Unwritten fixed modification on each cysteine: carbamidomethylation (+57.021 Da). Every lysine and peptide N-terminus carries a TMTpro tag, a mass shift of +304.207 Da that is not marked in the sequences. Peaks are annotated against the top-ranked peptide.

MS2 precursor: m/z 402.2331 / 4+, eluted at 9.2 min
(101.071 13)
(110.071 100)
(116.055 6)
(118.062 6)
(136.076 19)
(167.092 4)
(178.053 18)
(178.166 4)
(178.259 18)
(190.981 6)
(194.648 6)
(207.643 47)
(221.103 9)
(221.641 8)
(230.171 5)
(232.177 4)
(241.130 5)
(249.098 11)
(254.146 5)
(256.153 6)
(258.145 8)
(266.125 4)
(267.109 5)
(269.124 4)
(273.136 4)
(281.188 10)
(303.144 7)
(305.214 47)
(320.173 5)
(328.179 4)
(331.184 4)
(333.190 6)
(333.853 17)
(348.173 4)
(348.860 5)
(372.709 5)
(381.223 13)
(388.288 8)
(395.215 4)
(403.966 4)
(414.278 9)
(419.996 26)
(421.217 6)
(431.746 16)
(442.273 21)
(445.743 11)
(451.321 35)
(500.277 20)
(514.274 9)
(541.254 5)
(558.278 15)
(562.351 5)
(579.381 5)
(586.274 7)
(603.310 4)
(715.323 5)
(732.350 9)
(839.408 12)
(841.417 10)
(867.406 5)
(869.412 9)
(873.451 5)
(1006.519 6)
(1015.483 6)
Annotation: 451.321: y1, 579.381: y2, 442.273: b1, 221.641: b1²⁺, 381.223: b3²⁺, 445.743: b4²⁺, 514.274: b5²⁺, 562.351: y2-NH3, 372.709: b3-NH3²⁺, 873.451: b4-NH3, 414.278: a1, 586.274: int YREH, 101.071: imm. Q, 110.071: imm. H, 136.076: imm. Y, 305.214: tag ion
Proposed peptide: HYREHQK, probability 99%
Modified residues: only the fixed ones
Molecular formula: C59[13C]14H114N18[15N]4O18
Calculated mass: 1604.9033 Da
Error: +0.0 ppm
Backbone bonds with an ion: 5 of 6
Protein: Isocitrate dehydrogenase [NADP], mitochondrial (Idh2, P54071)
Location: 354-360
Organism: Mus musculus

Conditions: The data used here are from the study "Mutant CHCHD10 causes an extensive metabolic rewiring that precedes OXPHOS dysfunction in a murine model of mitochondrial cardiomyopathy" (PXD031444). The sample material stems from Mus musculus. Experimental condition: material: heart. Cleaved with trypsin. These are HCD spectra acquired on Orbitrap Fusion Lumos.